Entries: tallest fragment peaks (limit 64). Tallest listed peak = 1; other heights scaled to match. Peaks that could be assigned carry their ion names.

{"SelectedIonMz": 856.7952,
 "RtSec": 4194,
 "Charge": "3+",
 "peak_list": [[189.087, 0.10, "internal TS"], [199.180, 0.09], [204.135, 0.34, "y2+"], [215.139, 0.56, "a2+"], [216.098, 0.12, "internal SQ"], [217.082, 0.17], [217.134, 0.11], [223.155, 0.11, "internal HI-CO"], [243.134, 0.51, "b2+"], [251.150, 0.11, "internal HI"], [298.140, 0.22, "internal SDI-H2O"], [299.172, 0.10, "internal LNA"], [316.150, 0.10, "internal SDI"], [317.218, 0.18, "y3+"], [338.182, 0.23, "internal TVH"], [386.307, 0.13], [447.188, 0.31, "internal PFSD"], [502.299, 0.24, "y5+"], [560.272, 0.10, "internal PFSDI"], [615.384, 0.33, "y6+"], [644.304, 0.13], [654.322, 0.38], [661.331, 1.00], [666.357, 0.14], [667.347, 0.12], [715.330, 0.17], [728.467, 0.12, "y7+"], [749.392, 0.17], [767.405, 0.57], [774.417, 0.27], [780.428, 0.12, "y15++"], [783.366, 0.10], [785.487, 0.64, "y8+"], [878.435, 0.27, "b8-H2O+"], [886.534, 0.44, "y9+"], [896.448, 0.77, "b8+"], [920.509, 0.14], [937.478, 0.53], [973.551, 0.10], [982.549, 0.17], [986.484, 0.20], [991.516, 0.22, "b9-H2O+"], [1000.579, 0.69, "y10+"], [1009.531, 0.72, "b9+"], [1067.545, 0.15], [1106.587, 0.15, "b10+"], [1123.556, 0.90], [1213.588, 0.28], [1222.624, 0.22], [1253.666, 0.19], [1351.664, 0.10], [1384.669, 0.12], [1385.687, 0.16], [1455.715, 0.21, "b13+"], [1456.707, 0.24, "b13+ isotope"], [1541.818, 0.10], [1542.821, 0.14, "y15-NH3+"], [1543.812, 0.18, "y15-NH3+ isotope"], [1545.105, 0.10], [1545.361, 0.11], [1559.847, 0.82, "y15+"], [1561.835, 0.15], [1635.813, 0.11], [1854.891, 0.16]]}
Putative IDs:
* IETSQTVHIPFSDINTGLLNAIGK (confidence 99%)
Chemical formula: C114H186N30O37
Calculated mass: 2567.3595 Da
Precursor error: +1.7 ppm
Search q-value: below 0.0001
From protein: Lipoprotein (TPHV1_30045, A0A0B7GYX3)
Residues: 139-162
Precursor neutral mass: 2567.364 Da

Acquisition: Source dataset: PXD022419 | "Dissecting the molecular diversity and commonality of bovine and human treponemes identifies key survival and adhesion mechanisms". The sample: organism: Treponema phagedenis; material: cell pellet. Digestion of the proteins employed trypsin. Instrument | Q Exactive.